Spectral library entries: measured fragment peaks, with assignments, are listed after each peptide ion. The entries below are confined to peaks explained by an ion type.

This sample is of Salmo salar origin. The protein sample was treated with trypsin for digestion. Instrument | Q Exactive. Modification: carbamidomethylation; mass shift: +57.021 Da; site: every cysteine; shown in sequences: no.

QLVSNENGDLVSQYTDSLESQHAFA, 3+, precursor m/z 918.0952
214.155 52 a2
242.150 42 b2
324.191 16 b3-NH3
341.217 62 b3
424.192 15 internal-SQHA
445.217 56 y4
654.307 46 b6-NH3
660.310 22 y6
771.340 14 y7-H2O
789.358 14 y7
939.424 57 b9-H2O
957.421 100 b9
989.481 19 y9
1052.502 44 b10-H2O
1070.524 77 b10
1104.500 54 y10
1205.548 38 y11
1368.619 36 y12
1583.688 15 y14
Probability: 99%

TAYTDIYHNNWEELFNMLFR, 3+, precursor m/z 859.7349
159.092 35 immonium W
173.092 44 b2
237.123 13 internal-YT-CO
252.109 12 internal-HN
262.119 6 internal-FN
265.117 14 internal-YT
301.129 19 internal-YH
305.159 11 y2-NH3
322.187 25 y2
336.154 16 b3
362.134 7 internal-YTD-H2O
375.202 4 internal-LFN
380.144 21 internal-YTD
393.158 6 internal-FNM
415.171 5 internal-YHN
418.244 4 y3-NH3
435.272 16 y3
552.230 5 b5
566.309 26 y4
663.330 4 y5-NH3
680.354 63 y5
810.326 3 b13-H2O++
827.423 100 y6
875.404 25 y13++
940.503 52 y7
1052.526 5 y8-NH3
1069.552 64 y8
1180.574 12 y9-H2O
1193.513 15 b10
1198.590 52 y9
1203.048 5 y18++
1379.582 5 b11
1384.673 15 y10
1385.672 18 y10 13C
1498.718 14 y11
1612.759 34 y12
1732.786 6 b14-H2O
1749.831 7 y13
1750.836 11 y13 13C
Probability: 99%

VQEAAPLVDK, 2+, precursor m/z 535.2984
211.107 32 b2-NH3
228.134 43 b2
262.140 31 y2
310.212 16 internal-PLV
357.176 8 b3
361.208 28 y3
425.239 31 internal-PLVD
476.757 20 y9-H2O++
571.345 100 y5
642.383 22 y6
692.355 3 b7-NH3
713.420 24 y7
824.448 10 y8-H2O
842.462 43 y8
953.500 17 y9-NH3
Probability: 99%

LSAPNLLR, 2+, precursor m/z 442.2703
173.128 17 a2
175.119 22 y1
183.113 46 b2-H2O
201.123 15 b2
212.102 16 internal-PN
254.149 11 b3-H2O
288.202 8 y2
298.182 6 y5-NH3++
306.694 33 y5++
325.186 15 internal-PNL
401.286 11 y3
438.271 4 internal-PNLL
498.303 9 y4-NH3
515.329 29 y4
595.351 9 y5-NH3
612.381 100 y5
683.419 45 y6
752.442 3 y7-H2O
770.450 70 y7
Probability: 99%

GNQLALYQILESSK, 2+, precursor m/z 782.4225
172.071 41 b2
283.103 55 b3-NH3
292.129 48 internal-YQ
300.130 100 b3
321.177 43 y3
396.187 21 b4-NH3
405.214 42 internal-LYQ
432.209 24 y4-H2O
450.215 50 y4
467.229 17 b5-NH3
518.294 13 internal-LYQI
563.303 66 y5
580.308 7 b6-NH3
676.388 47 y6
745.402 18 y13-NH3++
787.422 25 y7-NH3
804.447 40 y7
967.508 100 y8
1080.593 62 y9
1133.617 5 y10-H2O
1151.633 77 y10
Probability: 99%